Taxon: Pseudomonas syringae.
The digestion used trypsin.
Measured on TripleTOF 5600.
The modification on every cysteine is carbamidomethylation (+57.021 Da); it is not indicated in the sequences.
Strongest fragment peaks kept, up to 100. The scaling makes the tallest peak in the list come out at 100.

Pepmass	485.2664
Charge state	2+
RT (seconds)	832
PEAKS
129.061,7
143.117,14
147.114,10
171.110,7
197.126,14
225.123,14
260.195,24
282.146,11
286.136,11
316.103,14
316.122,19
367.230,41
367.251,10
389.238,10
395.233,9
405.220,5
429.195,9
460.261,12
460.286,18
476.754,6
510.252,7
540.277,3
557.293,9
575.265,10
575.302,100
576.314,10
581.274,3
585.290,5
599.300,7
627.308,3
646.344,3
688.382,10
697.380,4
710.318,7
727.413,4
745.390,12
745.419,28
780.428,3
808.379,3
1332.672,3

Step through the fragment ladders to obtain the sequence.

At charge 2+, a precursor m/z of 485.2664 gives a neutral mass of 968.518 Da.

Take water plus a proton (19.018) as the start and read the y series from the C-terminus:
y1 147.114: +128.096 = K
y2 260.195: +113.081 = L/I
y3 389.238: +129.043 = E
y 575.302: +186.064 = possibly W, or A + D, or E + G (order not shown)
y 688.382: +113.080 = L/I
y 745.419: +57.037 = G
From the end of the y ladder to the whole peptide (MH+): 224.11 = possibly H + S (order not shown)

b ions, from the N-terminus, starting at a proton (1.007):
b 225.123: +224.116 = an unresolved gap
b 282.146: +57.023 = G
b 395.233: +113.087 = L/I
b 510.252: +115.019 = D

Joining the ladders at b 510.252 and y 389.238: 71.04 = A

So far the sequence reads [224.116]GLDAELK, with masses in place of the unread parts. L stands for leucine or isoleucine, which have the same mass.

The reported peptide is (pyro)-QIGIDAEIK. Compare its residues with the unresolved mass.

224.116 Da is (pyro)-QI, whose residues add up to 224.116.
The peptide's calculated mass is 968.518 Da.

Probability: 0.99
Peak annotations: 147.114 = y1; 197.126 = a2; 225.123 = b2; 260.195 = y2; 282.146 = b3; 286.136 = int GID; 389.238 = y3; 395.233 = b4; 429.195 = int IDAE; 476.754 = prec-NH3 2+; 510.252 = b5; 557.293 = y5-H2O; 575.302 = y5; 688.382 = y6; 727.413 = y7-H2O; 745.419 = y7